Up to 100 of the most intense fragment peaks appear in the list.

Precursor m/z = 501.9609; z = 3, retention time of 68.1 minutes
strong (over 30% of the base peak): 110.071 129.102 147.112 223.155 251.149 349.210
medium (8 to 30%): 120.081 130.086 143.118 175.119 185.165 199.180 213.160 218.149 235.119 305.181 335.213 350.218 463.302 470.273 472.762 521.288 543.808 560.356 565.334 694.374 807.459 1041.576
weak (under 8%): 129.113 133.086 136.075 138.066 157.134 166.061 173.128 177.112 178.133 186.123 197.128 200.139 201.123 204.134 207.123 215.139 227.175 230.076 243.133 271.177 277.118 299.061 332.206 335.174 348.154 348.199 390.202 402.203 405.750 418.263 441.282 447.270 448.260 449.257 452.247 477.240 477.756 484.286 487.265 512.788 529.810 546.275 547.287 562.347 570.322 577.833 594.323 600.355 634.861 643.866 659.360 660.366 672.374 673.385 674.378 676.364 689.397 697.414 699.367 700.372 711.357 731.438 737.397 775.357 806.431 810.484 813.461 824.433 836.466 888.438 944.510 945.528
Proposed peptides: {"HLVLPHLEFLSAK": 0.99}
PTMs: none; Molecular formula: C72H114N18O17; Calculated mass: 1502.8609 Da; Matched intensity: 74%; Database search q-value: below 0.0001; Stretches of unproven order: H1-L2
Labelled peaks:
| m/z | ion |
|---|---|
| 147.112 | y1+ +K |
| 218.149 | y2+ +A |
| 305.181 | y3+ +S |
| 418.263 | y4+ +L |
| 565.334 | y5+ +F |
| 694.374 | y6+ +E |
| 807.459 | y7+ +L |
| 944.510 | y8+ +H |
| 472.762 | y8++ |
| 1041.576 | y9+ +P |
| 521.288 | y9++ |
| 577.833 | y10++ +L |
| 251.149 | b2+ +HL |
| 350.218 | b3+ +V |
| 463.302 | b4+ +L |
| 560.356 | b5+ +P |
| 697.414 | b6+ +H |
| 349.210 | b6++ |
| 405.750 | b7++ +L |
| 470.273 | b8++ +E |
| 543.808 | b9++ +F |
| 600.355 | b10++ +L |
| 643.866 | b11++ +S |
| 129.102 | y1-H2O+ |
| 130.086 | y1-NH3+ |
| 200.139 | y2-H2O+ |
| 201.123 | y2-NH3+ |
| 676.364 | y6-H2O+ |
| 332.206 | b3-H2O+ |
| 634.861 | b11-H2O++ |
| 223.155 | a2+ |
| 185.165 | internal LV-CO |
| 207.123 | internal PH-CO |
| 213.160 | internal LV |
| 215.139 | internal LE-CO |
| 235.119 | internal PH |
| 243.133 | internal LE |
| 277.118 | internal EF |
| 348.199 | internal LPH |
| 390.202 | internal LEF |
| 447.270 | internal VLPH |
| 737.397 | internal PHLEFL |
| 110.071 | H immonium |
| 120.081 | F immonium |

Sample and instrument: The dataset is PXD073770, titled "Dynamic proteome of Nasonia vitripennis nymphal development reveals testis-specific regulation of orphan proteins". The sample was taken from Nasonia vitripennis. The protein sample was treated with trypsin for digestion. Mass spectrometer: Q Exactive HF.